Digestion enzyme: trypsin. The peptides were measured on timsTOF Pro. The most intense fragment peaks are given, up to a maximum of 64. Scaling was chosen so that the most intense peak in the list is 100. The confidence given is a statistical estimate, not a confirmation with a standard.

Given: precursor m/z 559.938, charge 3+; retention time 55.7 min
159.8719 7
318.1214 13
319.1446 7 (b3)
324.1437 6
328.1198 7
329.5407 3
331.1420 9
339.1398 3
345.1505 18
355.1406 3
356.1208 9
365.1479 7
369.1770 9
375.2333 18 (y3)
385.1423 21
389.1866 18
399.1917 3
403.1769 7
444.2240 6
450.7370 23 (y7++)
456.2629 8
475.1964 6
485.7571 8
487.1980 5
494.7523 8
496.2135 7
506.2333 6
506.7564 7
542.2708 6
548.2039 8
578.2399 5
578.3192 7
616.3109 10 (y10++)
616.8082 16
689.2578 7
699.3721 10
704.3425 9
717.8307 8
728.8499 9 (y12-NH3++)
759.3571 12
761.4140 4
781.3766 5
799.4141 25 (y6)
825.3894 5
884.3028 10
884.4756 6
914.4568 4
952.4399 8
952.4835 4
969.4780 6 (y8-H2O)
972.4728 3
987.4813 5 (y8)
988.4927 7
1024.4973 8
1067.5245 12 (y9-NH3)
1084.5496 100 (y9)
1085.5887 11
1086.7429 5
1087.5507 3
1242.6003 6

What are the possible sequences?
FGNQFPSTTHWLSR - 99%

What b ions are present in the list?
b3.

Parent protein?
Glutaminyl-peptide cyclotransferase (LOC116042479, A0A8D0AEV0, Sander lucioperca), residues 259 to 272.

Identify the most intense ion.
The peak at m/z 1084.5496 comes from y9, that is, the last 9 residues (PSTTHWLSR), charge 1+.